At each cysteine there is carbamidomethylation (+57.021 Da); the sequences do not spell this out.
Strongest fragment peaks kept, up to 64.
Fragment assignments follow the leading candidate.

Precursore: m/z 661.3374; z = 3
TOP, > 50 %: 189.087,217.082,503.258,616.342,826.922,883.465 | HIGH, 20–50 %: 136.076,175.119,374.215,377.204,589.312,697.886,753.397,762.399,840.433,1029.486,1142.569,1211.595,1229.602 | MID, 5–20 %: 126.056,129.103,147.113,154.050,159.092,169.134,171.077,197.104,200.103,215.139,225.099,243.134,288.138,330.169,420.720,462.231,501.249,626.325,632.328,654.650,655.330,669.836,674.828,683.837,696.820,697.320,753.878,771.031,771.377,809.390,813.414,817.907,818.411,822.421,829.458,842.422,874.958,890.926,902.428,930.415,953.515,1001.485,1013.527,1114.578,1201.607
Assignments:
175.119 y1 +R
374.215 y3 +AQ
503.258 y4 +Q(+0.98)
616.342 y5 +L
753.397 y6 +H
377.204 y6++
840.433 y7 +S
420.720 y7++
953.515 y8 +L
697.886 y12++
762.399 y13++ +E
826.922 y14++ +E
883.465 y15++ +L
589.312 y15+++
632.328 y16+++ +Q(+0.98)
217.082 b2 +SQ(+0.98)
330.169 b3 +L
930.415 b8
1029.486 b9 +V
1142.569 b10 +L
1229.602 b11 +S
683.837 b12++ +H
822.421 y7-H2O
818.411 y14-NH3++
874.958 y15-NH3++
1211.595 b11-H2O
674.828 b12-H2O++
189.087 a2
902.428 a8
1001.485 a9
1114.578 a10
1201.607 a11
655.330 precursor-H2O+++
197.104 internal SH-CO
200.103 internal AQ
215.139 internal Q(+0.98)L-CO
225.099 internal SH
243.134 internal Q(+0.98)L
First choice: SQ(+0.98)LEEGREVLSHLQ(+0.98)AQR, probable
Theoretical neutral mass: 1980.9865 Da; Mass error: +2.0 ppm; Bonds covered: 13 of 16; Protein: Filensin (BFSP1, Q12934); Location: 223-239; Species: Homo sapiens; Order not shown by the fragments: G6-E8, A15-Q16

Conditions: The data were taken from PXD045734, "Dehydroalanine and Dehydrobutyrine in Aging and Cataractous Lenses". Sample from Homo sapiens. Sample details: material: lens fiber cells; extract: urea-soluble fraction. Enzymatic digestion was performed using trypsin. Setup: Q Exactive, HCD.